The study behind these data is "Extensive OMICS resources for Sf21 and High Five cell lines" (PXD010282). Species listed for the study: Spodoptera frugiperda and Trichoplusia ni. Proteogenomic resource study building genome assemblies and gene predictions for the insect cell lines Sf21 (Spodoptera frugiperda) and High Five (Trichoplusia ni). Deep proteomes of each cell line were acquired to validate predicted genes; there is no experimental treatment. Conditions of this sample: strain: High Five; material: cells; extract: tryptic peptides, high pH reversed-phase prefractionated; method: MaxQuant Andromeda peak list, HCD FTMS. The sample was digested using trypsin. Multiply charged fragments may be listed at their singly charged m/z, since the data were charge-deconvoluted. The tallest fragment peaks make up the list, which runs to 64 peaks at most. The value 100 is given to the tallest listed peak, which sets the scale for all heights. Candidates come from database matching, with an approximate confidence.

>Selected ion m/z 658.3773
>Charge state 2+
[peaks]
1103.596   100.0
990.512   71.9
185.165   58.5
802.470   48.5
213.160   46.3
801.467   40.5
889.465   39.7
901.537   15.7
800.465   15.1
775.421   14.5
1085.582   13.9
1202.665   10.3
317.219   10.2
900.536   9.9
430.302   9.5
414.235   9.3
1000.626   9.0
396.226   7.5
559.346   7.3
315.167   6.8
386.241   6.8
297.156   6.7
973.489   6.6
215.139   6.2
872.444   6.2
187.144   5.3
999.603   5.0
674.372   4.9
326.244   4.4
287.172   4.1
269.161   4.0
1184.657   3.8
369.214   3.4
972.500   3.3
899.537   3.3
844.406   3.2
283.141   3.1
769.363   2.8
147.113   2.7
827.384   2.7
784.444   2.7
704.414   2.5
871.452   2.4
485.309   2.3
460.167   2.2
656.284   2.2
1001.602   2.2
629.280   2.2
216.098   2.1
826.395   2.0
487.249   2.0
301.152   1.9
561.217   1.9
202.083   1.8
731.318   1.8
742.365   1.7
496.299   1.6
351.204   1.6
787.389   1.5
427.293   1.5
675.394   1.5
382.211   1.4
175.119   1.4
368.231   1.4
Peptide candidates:
1. IVLTNTDEIGLK (0.99)
Chemical formula: C58H102N14O20
Share of listed intensity explained: 64%
Bond coverage: 10 of 11
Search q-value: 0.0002
Order not fixed by the main ion series: G10-L11
Ions assigned:
147.113	y1
185.165	a2
187.144	LT-28 internal
213.160	b2
215.139	LT internal
216.098	TN internal
317.219	y3
326.244	b3
427.293	b4
430.302	y4
460.167	NTDE internal
487.249	y9-17^2
559.346	y5
674.372	y6
775.421	y7
871.452	y8-18
872.444	y8-17
889.465	y8
972.500	y9-18
973.489	y9-17
990.512	y9
1085.582	y10-18
1103.596	y10
1184.657	y11-18
1202.665	y11